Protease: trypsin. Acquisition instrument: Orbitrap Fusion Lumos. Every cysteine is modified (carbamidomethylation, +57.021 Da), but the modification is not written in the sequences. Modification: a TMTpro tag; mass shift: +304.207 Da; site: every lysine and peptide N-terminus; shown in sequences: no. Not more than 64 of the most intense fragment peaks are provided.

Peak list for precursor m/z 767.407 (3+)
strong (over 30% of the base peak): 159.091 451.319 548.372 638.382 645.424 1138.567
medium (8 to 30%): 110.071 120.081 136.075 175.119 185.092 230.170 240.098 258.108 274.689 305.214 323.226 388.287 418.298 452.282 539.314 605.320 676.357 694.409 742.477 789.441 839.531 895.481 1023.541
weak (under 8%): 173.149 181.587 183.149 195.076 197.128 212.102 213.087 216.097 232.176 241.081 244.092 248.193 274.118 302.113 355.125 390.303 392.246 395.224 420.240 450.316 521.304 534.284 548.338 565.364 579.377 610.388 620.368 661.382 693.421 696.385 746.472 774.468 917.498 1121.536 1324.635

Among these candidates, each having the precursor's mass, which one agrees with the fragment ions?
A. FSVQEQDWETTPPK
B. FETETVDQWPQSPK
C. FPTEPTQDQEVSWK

FSVQEQDWETTPPK, option A. Tally of matched b and y ions: 11 for A, 4 for B and 2 for C.

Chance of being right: 0.99
Labelled peaks: 451.32 -> y1; 548.37 -> y2; 274.69 -> y2(2+); 645.42 -> y3; 746.47 -> y4; 452.28 -> b1; 539.31 -> b2; 638.38 -> b3; 895.48 -> b5; 1023.54 -> b6; 1138.57 -> b7; 521.30 -> b2-H2O; 620.37 -> b3-H2O; 1121.54 -> b7-NH3; 610.39 -> a3; 216.10 -> int. QD-CO; 240.10 -> int. QE-H2O; 244.09 -> int. QD; 258.11 -> int. QE; 274.12 -> int. DW-CO; 302.11 -> int. DW; 120.08 -> immonium F; 159.09 -> immonium W; 305.21 -> cleaved tag